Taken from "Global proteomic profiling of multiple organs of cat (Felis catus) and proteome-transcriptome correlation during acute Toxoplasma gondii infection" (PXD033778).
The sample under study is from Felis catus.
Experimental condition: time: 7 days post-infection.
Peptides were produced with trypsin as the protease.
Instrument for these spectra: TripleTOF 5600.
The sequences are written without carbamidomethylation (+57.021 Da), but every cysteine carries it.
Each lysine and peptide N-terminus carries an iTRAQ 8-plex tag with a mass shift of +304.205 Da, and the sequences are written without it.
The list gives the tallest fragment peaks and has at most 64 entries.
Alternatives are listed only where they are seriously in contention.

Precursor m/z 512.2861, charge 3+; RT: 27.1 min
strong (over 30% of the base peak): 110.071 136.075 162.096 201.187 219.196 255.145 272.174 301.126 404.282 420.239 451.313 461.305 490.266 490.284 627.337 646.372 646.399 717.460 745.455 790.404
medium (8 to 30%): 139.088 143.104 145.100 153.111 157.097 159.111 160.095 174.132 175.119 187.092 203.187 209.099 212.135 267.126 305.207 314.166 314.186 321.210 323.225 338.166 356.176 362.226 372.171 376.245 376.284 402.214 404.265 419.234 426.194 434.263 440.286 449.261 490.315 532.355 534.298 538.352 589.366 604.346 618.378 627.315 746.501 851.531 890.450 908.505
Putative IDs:
1) VGAGGVYHAFPR [confident]
Mods: only the fixed ones
Monoisotopic mass: 1533.8359 Da
Share of listed intensity explained: 49%
Backbone bonds with an ion: 10 of 11
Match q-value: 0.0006
Precursor neutral mass: 1533.836 Da
Ion assignments:
110.07,imm(H)
490.28,y4
136.08,imm(Y)
646.37,b5
461.31,b2
790.40,y6
255.15,y2-NH3
745.46,b6
404.28,b1
627.34,y5
272.17,y2
717.46,a6
175.12,y1
376.28,a1
589.37,b4
402.21,y3-NH3
157.10,internal GV
372.17,internal YHA
908.51,b7
356.18,internal HAF
419.23,y3
314.17,y5²⁺